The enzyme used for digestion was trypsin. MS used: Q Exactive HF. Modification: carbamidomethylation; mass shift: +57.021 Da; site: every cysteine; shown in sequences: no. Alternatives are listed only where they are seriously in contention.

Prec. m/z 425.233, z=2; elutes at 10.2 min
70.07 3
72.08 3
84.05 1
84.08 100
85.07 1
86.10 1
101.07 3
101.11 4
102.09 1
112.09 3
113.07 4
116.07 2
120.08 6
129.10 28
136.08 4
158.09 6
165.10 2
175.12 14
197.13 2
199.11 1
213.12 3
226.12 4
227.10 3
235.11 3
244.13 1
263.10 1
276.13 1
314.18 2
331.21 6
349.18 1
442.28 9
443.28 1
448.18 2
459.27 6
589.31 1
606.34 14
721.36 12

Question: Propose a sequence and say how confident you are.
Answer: KDFQGVR
Confidence in the match: 0.99

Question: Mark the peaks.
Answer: [(72.08, "imm V"), (84.05, "imm Q-NH3"), (84.08, "imm K-NH3"), (101.07, "imm Q"), (101.11, "a1"), (112.09, "imm R-NH3"), (120.08, "imm F"), (158.09, "y1-NH3"), (175.12, "y1"), (226.12, "b2-H2O"), (227.10, "b2-NH3"), (244.13, "b2"), (314.18, "y3-NH3"), (331.21, "y3"), (448.18, "int. DFQG"), (459.27, "y4"), (589.31, "y5-NH3"), (606.34, "y5"), (721.36, "y6")]

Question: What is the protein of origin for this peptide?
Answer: ATP synthase gamma chain (atpG, A0A1I7NTF7, Hyphomicrobium facile), residues 141 to 147 (shared; other genes: 1).

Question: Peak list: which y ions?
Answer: y1, y3, y4, y5 and y6.

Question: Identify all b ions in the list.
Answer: b2.

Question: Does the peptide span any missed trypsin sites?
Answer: The chain stayed uncut after K1, which makes 1.